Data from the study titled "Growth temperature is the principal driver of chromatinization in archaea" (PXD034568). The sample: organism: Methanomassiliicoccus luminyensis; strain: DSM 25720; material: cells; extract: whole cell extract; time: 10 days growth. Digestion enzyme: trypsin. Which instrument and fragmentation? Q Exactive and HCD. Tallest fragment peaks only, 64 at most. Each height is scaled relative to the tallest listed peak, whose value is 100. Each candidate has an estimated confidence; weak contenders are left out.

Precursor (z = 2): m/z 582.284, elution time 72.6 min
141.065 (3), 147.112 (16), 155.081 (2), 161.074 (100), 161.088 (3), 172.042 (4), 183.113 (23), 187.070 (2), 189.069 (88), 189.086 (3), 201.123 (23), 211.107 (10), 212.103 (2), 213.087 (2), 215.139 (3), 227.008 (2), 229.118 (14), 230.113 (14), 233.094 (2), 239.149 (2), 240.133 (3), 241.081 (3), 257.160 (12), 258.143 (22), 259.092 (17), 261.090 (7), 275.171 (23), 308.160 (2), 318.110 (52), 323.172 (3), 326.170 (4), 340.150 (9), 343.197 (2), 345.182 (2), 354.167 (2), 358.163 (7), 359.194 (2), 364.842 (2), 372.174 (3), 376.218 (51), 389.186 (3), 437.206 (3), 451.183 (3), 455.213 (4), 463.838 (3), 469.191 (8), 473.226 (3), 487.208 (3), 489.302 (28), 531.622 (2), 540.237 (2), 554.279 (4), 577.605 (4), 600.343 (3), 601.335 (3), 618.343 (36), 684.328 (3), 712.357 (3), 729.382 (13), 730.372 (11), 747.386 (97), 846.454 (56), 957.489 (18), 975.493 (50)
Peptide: GMEVEELTQK (prob. 99%)
Modifications: none; Molecular formula: C48H82N12O19S; Calculated monoisotopic mass: 1162.5540 Da; Bond coverage: 8 of 9; Observed mass: 1162.553 Da
Labelled peaks:
147.11,y1 +K
275.17,y2 +Q
376.22,y3 +T
489.30,y4 +L
618.34,y5 +E
747.39,y6 +E
846.45,y7 +V
975.49,y8 +E
189.07,b2 +GM
318.11,b3 +E
257.16,y2-18
258.14,y2-17
359.19,y3-17
729.38,y6-18
957.49,y8-18
161.07,a2
201.12,int EV-28
211.11,int EV-18
212.10,int TQ-18
215.14,int LT
229.12,int EV
230.11,int TQ
233.09,int ME-28
241.08,int EE-18
259.09,int EE
261.09,int ME
340.15,int EVE-18
343.20,int LTQ
354.17,int EEL-18
358.16,int EVE
372.17,int EEL
473.23,int EELT